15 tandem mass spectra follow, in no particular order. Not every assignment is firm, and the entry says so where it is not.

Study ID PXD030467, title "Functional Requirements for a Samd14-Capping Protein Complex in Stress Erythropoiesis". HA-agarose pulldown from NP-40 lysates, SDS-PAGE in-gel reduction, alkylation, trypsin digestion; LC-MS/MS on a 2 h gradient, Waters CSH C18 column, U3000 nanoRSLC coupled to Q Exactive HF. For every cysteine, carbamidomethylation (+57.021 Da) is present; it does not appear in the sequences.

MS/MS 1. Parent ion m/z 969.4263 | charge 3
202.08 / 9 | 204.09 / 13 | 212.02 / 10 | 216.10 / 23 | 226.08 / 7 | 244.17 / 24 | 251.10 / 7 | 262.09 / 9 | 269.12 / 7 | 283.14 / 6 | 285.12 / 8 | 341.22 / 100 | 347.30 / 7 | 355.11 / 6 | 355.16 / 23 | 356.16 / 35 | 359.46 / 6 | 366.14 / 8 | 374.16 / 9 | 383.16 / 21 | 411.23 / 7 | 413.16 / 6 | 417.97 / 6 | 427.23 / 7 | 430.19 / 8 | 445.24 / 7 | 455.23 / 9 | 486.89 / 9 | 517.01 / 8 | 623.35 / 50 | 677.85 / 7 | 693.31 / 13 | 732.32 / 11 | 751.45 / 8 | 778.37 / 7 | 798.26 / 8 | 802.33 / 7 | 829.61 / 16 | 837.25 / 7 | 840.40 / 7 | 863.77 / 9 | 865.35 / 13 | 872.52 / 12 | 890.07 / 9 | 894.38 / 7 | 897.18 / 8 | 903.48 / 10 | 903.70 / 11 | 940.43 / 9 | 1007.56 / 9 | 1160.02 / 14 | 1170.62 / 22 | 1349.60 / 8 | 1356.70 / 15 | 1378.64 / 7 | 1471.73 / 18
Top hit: no confident match
Measured neutral mass: 2905.257 Da

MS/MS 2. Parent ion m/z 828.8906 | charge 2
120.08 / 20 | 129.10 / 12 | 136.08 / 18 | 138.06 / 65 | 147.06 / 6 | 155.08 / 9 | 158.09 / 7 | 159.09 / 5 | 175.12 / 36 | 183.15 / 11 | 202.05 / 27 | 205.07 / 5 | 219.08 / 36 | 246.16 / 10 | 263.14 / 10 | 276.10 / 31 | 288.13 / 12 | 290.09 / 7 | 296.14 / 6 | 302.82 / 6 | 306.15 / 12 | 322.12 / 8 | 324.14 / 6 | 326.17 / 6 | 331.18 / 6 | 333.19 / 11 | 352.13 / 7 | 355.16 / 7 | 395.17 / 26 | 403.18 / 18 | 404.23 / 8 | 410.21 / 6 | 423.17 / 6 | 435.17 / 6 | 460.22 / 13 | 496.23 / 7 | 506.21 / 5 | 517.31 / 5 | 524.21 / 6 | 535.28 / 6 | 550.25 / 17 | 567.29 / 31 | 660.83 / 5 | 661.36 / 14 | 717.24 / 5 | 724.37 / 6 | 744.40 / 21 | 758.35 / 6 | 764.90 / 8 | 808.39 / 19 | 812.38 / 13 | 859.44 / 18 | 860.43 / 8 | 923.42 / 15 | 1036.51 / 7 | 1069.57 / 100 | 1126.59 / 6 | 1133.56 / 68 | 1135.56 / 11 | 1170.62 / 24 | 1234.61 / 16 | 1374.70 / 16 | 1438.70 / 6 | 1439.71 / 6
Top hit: AM[Oxidation]GFTPLDM[Oxidation]GSLASAR
Match probability: 99%
Close rivals: none found
Mods: oxidation on M2 and oxidation on M9; Error: +1.2 ppm; Measured neutral mass: 1655.767 Da
Fragment assignments:
120.08,F immonium
155.08,b2-CH4SO
158.09,y1-NH3
175.12,y1
219.08,b2
246.16,y2
276.10,b3
288.13,int GFT-H2O
306.15,int GFT
326.17,int PLD
333.19,y3
352.13,int M[Oxidation]GF
395.17,a4
404.23,y4
423.17,b4
460.22,b5-CH4SO
496.23,a5
506.21,b5-H2O
517.31,y5
524.21,b5
535.28,y11-CH4SO^2
567.29,y11^2
661.36,y7
744.40,y8-CH4SO
808.39,y8
859.44,y9-CH4SO
860.43,y9-CH4SO+i
923.42,y9
1036.51,y10
1069.57,y11-CH4SO
1133.56,y11
1170.62,y12-CH4SO
1234.61,y12
1374.70,y14-CH4SO
1438.70,y14
1439.71,y14+i

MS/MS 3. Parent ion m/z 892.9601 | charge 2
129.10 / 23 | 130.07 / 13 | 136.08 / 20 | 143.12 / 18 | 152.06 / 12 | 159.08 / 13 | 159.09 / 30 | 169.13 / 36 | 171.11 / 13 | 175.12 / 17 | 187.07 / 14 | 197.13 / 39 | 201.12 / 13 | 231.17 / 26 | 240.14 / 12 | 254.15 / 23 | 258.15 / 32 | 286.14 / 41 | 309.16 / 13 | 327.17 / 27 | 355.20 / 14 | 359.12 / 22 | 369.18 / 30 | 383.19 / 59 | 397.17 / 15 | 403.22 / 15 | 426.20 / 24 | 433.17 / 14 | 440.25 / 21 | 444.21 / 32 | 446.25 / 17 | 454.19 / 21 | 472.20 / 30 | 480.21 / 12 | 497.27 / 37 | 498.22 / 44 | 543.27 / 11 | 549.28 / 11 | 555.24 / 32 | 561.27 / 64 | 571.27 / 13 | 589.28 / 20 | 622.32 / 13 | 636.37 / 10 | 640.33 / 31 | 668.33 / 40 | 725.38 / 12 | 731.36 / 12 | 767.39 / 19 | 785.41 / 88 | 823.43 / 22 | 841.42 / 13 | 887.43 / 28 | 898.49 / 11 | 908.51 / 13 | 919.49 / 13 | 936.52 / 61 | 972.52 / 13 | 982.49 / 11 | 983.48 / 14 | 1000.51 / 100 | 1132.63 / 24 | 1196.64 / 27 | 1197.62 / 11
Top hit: KM[Oxidation]GLDPTQLPVGEN[Deamidated]GIV
Match probability: 99%
Close rivals: none found
Mods: oxidation on M2 and deamidation on N14; Error: +1.7 ppm; Measured neutral mass: 1783.906 Da
Fragment assignments:
231.17,y2
254.15,int PVG
286.14,int GLD
309.16,int PTQ-H2O
327.17,int PTQ
359.12,int GEN[Deamidated]G
383.19,int GLDP
403.22,y4
433.17,int M[Oxidation]GLD
440.25,int PTQL
444.21,b8^2
446.25,b4
497.27,b5-CH4SO
498.22,int PVGEN[Deamidated]
543.27,b5-H2O
549.28,b10^2
555.24,int PVGEN[Deamidated]G
561.27,b5
571.27,y6-H2O
589.28,y6
636.37,int PTQLPV
767.39,y8-H2O
785.41,y8
823.43,b8-CH4SO
887.43,b8
898.49,y9
936.52,b9-CH4SO
972.52,a9
982.49,b9-H2O
983.48,b9-NH3
1000.51,b9
1132.63,b11-CH4SO
1196.64,b11

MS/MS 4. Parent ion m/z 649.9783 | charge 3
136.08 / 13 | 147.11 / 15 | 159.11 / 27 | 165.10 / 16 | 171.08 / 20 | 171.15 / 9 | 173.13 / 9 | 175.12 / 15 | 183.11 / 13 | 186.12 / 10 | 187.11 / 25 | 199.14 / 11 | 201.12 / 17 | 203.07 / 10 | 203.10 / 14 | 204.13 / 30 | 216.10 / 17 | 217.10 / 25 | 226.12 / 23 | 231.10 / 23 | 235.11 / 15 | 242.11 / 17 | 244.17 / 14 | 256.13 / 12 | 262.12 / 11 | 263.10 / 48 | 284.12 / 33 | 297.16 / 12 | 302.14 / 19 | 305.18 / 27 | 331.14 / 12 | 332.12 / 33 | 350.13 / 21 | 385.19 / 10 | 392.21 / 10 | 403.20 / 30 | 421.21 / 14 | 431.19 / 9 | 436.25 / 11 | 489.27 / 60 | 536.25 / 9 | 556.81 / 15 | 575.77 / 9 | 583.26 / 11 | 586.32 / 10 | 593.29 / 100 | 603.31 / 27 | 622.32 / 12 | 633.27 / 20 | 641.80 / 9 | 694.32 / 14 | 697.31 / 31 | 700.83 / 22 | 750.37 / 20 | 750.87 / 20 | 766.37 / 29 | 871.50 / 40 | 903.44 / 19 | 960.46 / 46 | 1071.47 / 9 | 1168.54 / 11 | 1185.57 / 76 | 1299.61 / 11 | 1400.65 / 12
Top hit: FN[Deamidated]SVVTNPQGHYNPSTGK
Match probability: 99%
Close rivals: none found
Mods: deamidation on N2; Error: +0.4 ppm; Measured neutral mass: 1946.913 Da
Fragment assignments:
136.08,Y immonium
147.11,y1
171.15,int VV-CO
173.13,int VT-CO
183.11,int VT-H2O
186.12,y2-H2O
187.11,y2-NH3
199.14,int VV
201.12,int VT
203.07,int N[Deamidated]S
204.13,y2
216.10,int TN
226.12,int PQ
235.11,a2
263.10,b2
284.12,int N[Deamidated]SV-H2O
302.14,int N[Deamidated]SV
305.18,y3
332.12,b3-H2O
350.13,b3
392.21,y4
431.19,b4-H2O
489.27,y5
536.25,y10-NH3^2
583.26,int PQGHY
593.29,y11^2
603.31,y6
641.80,y12-NH3^2
697.31,int PQGHYN
700.83,y13^2
750.37,y14^2
750.87,y14^2+i
766.37,y7
903.44,y8
960.46,y9
1071.47,y10-NH3
1168.54,y11-NH3
1185.57,y11
1299.61,y12
1400.65,y13

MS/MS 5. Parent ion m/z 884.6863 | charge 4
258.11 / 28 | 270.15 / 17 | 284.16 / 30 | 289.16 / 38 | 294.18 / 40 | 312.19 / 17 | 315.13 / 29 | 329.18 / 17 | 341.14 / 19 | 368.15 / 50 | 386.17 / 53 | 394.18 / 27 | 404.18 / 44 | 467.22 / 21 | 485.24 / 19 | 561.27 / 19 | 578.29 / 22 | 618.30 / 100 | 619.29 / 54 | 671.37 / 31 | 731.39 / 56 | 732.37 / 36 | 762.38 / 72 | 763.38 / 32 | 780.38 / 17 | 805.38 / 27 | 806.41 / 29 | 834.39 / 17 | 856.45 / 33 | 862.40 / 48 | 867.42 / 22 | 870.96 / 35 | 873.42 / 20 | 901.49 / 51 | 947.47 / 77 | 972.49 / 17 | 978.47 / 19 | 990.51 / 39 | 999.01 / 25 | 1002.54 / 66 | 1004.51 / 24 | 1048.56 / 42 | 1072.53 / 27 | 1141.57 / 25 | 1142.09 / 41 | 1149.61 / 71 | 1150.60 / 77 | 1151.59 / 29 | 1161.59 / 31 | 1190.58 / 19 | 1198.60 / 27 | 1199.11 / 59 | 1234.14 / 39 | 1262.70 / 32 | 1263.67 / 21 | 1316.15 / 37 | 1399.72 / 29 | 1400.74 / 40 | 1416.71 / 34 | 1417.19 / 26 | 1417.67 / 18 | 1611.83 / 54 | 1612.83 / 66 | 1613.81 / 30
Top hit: no confident match
Measured neutral mass: 3534.716 Da

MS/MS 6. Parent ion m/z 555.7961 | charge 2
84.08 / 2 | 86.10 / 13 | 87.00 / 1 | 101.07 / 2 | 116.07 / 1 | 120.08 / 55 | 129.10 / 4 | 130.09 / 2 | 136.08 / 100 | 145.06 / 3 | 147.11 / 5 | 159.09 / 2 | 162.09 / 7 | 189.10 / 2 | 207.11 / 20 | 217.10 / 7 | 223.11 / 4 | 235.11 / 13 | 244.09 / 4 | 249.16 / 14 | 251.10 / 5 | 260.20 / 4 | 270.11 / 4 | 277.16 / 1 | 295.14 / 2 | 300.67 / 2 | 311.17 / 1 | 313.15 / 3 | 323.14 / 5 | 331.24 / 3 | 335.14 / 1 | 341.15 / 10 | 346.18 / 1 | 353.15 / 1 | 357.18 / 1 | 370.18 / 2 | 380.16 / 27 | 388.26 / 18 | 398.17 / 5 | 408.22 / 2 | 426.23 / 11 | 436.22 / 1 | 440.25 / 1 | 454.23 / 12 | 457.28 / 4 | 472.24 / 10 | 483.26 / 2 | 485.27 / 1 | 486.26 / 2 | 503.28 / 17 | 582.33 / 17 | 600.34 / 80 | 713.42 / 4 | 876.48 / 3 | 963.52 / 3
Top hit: FSYIPN[Deamidated]GALK
Match probability: 99%
Close rivals: none found
Mods: deamidation on N6; Error: +1.7 ppm; Measured neutral mass: 1109.578 Da
Fragment assignments:
84.08,K-NH3 immonium
86.10,L/I immonium
120.08,F immonium
129.10,y1-H2O
130.09,y1-NH3
136.08,Y immonium
147.11,y1
207.11,a2
217.10,b2-H2O
223.11,int SY-CO
235.11,b2
244.09,int N[Deamidated]GA
249.16,int YI-CO
251.10,int SY
260.20,y2
270.11,int PN[Deamidated]G
277.16,int YI
300.67,y6^2
331.24,y3
341.15,int PN[Deamidated]GA
357.18,int N[Deamidated]GAL
370.18,a3
380.16,b3-H2O
388.26,y4
398.17,b3
454.23,int PN[Deamidated]GAL
486.26,y5-NH3
503.28,y5
600.34,y6
713.42,y7
876.48,y8
963.52,y9

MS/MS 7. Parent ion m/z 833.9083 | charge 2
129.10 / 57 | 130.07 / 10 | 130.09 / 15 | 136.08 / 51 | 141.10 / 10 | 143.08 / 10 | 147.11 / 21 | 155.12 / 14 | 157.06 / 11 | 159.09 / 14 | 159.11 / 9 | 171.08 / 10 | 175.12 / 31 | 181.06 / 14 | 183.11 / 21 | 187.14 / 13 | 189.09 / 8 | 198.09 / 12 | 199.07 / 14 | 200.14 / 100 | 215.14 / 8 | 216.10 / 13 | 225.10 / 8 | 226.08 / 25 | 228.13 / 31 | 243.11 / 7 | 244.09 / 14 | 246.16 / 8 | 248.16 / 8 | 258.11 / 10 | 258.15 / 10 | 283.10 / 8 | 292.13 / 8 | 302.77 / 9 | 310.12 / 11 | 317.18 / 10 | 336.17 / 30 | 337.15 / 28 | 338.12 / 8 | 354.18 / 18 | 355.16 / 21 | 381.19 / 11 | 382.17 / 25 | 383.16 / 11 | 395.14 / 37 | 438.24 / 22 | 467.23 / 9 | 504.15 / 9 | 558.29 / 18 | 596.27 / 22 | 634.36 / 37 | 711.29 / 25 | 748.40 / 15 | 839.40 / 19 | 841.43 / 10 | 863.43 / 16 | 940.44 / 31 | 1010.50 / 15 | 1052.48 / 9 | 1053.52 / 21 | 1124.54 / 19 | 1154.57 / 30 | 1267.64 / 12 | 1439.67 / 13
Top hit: NIN[Deamidated]SINFDNPVYQK
Match probability: 98%
Close rivals: none found
Mods: deamidation on N3; Error: +1.3 ppm; Measured neutral mass: 1665.802 Da
Fragment assignments:
129.10,y1-H2O
130.09,y1-NH3
136.08,Y immonium
147.11,y1
200.14,a2
228.13,b2
258.15,y2-NH3
438.24,y3
634.36,y5
748.40,y6
863.43,y7
1010.50,y8
1124.54,y9
1439.67,y12

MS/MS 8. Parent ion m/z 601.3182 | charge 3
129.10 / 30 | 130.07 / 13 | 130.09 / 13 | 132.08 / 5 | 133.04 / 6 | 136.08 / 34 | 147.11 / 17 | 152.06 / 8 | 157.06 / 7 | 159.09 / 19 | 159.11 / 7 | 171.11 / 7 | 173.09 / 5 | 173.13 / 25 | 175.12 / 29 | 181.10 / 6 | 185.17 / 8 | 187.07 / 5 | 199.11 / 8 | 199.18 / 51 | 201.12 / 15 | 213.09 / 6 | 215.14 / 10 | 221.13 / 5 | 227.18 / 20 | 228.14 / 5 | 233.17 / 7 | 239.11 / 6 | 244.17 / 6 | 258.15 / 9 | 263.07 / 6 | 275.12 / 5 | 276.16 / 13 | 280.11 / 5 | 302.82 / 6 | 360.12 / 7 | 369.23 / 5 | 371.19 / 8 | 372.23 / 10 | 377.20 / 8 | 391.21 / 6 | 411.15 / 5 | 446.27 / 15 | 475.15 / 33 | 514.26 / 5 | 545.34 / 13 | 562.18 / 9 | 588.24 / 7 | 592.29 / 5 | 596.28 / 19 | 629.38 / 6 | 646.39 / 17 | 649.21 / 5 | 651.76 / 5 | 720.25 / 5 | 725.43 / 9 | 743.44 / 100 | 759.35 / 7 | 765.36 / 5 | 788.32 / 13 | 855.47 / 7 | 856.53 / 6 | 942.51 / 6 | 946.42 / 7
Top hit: no confident match
Measured neutral mass: 1800.933 Da

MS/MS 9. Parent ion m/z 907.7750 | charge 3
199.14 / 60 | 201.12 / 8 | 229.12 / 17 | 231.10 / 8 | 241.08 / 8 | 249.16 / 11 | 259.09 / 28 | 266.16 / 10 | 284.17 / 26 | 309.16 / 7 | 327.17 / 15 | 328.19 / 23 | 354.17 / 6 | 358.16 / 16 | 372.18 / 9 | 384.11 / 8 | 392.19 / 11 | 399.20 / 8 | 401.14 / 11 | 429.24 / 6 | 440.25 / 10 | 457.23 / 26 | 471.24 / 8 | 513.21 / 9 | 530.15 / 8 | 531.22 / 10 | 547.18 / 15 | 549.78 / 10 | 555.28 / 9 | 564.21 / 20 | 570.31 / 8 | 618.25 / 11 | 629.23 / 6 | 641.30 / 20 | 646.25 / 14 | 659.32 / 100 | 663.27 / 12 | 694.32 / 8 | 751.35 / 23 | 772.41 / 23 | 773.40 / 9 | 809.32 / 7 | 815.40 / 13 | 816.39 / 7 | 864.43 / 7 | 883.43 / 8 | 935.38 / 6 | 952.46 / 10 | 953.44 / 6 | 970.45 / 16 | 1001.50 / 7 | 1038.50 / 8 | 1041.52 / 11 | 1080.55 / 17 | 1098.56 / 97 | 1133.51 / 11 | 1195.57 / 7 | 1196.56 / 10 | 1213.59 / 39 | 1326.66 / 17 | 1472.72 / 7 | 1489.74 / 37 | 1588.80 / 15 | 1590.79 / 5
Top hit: VVEEIN[Deamidated]GNNYVYIDPTQLPYDHK
Match probability: 80%
Close rivals: VVEEINGNN[Deamidated]YVYIDPTQLPYDHK, 10%; VVEEINGN[Deamidated]NYVYIDPTQLPYDHK, 10%
Measured neutral mass: 2720.303 Da
Fragment assignments (best match):
199.14,b2
201.12,int VE-CO
229.12,int VE
231.10,int EE-CO
241.08,int EE-H2O
259.09,int EE
266.16,y2-H2O
284.17,y2
309.16,int PTQ-H2O
327.17,int PTQ
328.19,b3
354.17,int EEI-H2O
358.16,int VEE
372.18,int EEI
392.19,int YID
399.20,y3
401.14,int N[Deamidated]GNN
429.24,a4
440.25,int PTQL
457.23,b4
471.24,int VEEI
513.21,int PYDH
549.78,y9^2
570.31,b5
641.30,y5-H2O
659.32,y5
772.41,y6
773.40,y6+i
883.43,y7-NH3
970.45,b9
1080.55,y9-H2O
1098.56,y9
1133.51,b10
1195.57,y10-H2O
1196.56,y10-NH3
1213.59,y10
1326.66,y11
1472.72,y12-NH3
1489.74,y12
1588.80,y13

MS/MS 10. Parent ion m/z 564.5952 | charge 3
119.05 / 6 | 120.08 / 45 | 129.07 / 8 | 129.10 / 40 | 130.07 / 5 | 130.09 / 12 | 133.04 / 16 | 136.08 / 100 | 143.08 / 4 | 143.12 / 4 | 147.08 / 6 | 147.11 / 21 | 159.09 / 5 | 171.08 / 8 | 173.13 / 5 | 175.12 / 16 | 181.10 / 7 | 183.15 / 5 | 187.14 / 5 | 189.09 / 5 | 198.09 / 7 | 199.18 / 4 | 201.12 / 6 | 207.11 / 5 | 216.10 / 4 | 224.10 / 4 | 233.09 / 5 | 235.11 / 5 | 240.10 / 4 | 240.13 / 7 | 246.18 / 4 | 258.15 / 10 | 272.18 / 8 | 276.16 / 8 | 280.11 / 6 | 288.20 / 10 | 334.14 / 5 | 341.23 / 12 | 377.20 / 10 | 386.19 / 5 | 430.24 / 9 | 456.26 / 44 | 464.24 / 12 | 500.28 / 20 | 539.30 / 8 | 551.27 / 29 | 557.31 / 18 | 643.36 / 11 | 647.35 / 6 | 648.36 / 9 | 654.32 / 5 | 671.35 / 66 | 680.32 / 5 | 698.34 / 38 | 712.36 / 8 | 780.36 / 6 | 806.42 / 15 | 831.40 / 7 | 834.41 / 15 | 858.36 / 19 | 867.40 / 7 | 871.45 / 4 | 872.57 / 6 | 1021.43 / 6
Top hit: RALDTNYCFSSTEK
Match probability: 99%
Close rivals: none found
Mods: only the fixed ones; Error: +1.0 ppm; Measured neutral mass: 1690.764 Da
Fragment assignments:
120.08,F immonium
129.10,y1-H2O
130.09,y1-NH3
133.04,C(cam) immonium
136.08,Y immonium
147.11,y1
171.08,int ST-H2O
189.09,int ST
198.09,int TN-H2O
207.11,int FS-CO
216.10,int TN
235.11,int FS
258.15,y2-H2O
276.16,y2
341.23,b3
377.20,y3
456.26,b4
464.24,y4
539.30,b5-H2O
551.27,y5
557.31,b5
643.36,a6
654.32,b6-NH3
671.35,b6
680.32,y6-H2O
698.34,y6
806.42,a7
834.41,b7
858.36,y7
1021.43,y8

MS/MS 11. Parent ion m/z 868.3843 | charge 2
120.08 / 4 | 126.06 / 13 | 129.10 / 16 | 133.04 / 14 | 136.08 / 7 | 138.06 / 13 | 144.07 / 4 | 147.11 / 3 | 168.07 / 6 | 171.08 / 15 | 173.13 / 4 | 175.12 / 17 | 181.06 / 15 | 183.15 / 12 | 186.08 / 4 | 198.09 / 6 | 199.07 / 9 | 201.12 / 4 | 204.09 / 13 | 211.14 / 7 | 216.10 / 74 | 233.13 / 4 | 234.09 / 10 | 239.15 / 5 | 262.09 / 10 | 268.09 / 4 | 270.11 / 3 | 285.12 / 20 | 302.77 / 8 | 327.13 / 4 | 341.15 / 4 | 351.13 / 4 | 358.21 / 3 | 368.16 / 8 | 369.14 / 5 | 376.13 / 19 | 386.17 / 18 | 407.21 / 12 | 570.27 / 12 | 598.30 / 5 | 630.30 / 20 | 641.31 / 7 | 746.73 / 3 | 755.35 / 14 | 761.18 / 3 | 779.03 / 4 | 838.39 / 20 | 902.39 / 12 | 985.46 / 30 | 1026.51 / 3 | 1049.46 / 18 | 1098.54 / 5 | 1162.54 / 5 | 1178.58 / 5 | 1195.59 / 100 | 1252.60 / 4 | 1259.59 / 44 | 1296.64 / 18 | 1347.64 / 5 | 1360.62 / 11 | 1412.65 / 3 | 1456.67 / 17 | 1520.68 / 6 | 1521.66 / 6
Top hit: SQCTPLFM[Oxidation]NAYTMR
Match probability: 99%
Close rivals: none found
Mods: oxidation on M8; Error: +0.7 ppm; Measured neutral mass: 1734.754 Da
Fragment assignments:
120.08,F immonium
133.04,C(cam) immonium
136.08,Y immonium
175.12,y1
198.09,b2-H2O
199.07,b2-NH3
216.10,b2
358.21,int PLF
376.13,b3
407.21,y3
570.27,y4
598.30,y10-CH4SO^2
630.30,y10^2
641.31,y5
755.35,y6
838.39,y7-CH4SO
902.39,y7
985.46,y8-CH4SO
1049.46,y8
1098.54,y9-CH4SO
1162.54,y9
1195.59,y10-CH4SO
1259.59,y10
1296.64,y11-CH4SO
1456.67,y12-CH4SO
1520.68,y12
1521.66,y12+i

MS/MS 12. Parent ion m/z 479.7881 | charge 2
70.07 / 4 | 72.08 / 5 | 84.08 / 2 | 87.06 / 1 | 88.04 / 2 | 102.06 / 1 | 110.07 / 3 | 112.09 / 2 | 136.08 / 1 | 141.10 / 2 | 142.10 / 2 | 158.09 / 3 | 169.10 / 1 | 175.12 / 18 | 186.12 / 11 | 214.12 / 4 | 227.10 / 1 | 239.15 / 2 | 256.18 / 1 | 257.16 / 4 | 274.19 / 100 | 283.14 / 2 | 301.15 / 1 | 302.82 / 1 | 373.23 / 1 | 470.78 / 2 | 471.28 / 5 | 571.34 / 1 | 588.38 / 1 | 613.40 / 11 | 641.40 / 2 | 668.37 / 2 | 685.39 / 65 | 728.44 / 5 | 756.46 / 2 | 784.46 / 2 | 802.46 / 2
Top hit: no confident match
Measured neutral mass: 957.562 Da

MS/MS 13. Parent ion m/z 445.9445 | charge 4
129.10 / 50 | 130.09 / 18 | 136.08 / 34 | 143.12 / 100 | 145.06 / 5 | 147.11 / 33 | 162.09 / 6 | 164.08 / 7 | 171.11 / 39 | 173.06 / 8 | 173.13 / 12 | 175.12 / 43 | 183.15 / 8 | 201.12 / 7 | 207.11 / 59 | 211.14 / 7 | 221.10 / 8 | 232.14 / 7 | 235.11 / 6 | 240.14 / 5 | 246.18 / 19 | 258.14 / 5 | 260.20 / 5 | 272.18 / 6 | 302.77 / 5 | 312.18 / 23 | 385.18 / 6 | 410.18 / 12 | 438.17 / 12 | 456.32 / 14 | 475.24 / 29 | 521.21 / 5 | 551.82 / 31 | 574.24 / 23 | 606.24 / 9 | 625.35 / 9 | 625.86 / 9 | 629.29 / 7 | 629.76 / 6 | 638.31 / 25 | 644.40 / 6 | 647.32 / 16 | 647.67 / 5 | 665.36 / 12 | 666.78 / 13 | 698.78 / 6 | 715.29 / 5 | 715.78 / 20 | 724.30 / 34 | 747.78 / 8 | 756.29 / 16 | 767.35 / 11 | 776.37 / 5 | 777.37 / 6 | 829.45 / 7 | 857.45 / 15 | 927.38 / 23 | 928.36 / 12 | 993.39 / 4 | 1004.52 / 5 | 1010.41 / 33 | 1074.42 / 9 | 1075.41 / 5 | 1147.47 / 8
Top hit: VAVN[Deamidated]GQHM[Oxidation]CEYYHR
Match probability: 98%
Close rivals: none found
Mods: deamidation on N4 and oxidation on M8; Error: +1.8 ppm; Measured neutral mass: 1779.749 Da
Fragment assignments:
136.08,Y immonium
143.12,a2
171.11,b2
175.12,y1
312.18,y2
438.17,int N[Deamidated]GQH
475.24,y3
574.24,y8-CH4SO^2
606.24,y8^2
638.31,y4
666.78,y10-CH4SO^2
698.78,y10^2
724.30,y11-CH4SO^2
747.78,y11-NH3^2
756.29,y11^2
767.35,y5
927.38,y6
1010.41,y7-CH4SO
1074.42,y7
1075.41,y7+i
1147.47,y8-CH4SO

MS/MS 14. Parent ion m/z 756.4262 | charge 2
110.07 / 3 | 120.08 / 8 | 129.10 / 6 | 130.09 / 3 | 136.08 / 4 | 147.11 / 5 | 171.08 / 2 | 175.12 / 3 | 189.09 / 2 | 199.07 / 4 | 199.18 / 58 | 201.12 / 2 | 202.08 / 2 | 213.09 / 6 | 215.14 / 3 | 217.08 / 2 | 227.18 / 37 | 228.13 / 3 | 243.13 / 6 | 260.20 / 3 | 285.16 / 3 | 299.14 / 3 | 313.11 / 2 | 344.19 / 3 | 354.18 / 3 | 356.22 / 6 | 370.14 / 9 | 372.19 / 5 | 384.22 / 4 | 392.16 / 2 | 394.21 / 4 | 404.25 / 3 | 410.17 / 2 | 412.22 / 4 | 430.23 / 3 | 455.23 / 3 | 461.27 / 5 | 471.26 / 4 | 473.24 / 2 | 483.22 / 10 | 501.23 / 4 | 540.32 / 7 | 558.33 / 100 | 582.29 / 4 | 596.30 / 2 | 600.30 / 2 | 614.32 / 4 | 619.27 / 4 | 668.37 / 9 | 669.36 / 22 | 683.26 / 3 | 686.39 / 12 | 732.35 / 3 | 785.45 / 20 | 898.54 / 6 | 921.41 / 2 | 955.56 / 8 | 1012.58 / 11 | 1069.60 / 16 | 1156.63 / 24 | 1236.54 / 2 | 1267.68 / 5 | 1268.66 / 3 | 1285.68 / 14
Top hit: LLQ[Deamidated]SGGGLVQPGGSLK
Match probability: 99%
Close rivals: none found
Mods: deamidation on Q3; Error: +1.5 ppm; Measured neutral mass: 1510.838 Da
Fragment assignments:
129.10,y1-H2O
130.09,y1-NH3
147.11,y1
189.09,int Q[Deamidated]S-CO
199.07,int Q[Deamidated]S-H2O
199.18,a2
201.12,int SL
202.08,int SGG
215.14,int LQ[Deamidated]-CO
217.08,int Q[Deamidated]S
227.18,b2
228.13,int VQ
243.13,int LQ[Deamidated]
260.20,y2
285.16,int GGGL
299.14,int PGGS
356.22,b3
384.22,y8-H2O^2
404.25,y4
412.22,int PGGSL
461.27,y5
540.32,y6-H2O
558.33,y6
614.32,b7
668.37,y7-H2O
669.36,y7-NH3
686.39,y7
785.45,y8
898.54,y9
955.56,y10
1012.58,y11
1069.60,y12
1156.63,y13
1268.66,y14-NH3
1285.68,y14

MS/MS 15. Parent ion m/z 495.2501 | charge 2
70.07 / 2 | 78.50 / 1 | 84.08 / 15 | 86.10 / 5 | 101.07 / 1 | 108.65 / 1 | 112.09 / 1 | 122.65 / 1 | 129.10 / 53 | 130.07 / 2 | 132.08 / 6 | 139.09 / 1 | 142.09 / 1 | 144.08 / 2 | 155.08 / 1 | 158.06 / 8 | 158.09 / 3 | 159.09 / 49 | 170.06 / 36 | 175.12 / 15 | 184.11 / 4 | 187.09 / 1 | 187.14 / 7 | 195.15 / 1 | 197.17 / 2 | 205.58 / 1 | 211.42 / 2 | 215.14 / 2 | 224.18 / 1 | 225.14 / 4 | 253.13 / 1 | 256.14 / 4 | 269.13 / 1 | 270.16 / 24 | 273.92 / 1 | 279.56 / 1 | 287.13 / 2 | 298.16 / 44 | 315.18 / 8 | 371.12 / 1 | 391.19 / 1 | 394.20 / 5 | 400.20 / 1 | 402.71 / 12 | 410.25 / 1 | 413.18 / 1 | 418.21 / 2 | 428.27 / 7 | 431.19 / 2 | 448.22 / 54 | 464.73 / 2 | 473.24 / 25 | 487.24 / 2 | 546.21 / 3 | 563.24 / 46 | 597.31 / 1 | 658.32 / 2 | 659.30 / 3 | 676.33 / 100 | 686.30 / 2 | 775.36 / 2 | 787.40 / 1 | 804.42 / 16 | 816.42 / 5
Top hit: VDVIDGSQ[Deamidated]R
Match probability: 99%
Close rivals: none found
Mods: deamidation on Q8; Error: +3.1 ppm; Measured neutral mass: 988.486 Da
Fragment assignments:
86.10,L/I immonium
112.09,R-NH3 immonium
158.09,y1-NH3
175.12,y1
287.13,y2-NH3
391.19,y3
431.19,y4-NH3
448.22,y4
546.21,y5-NH3
563.24,y5
658.32,y6-H2O
659.30,y6-NH3
676.33,y6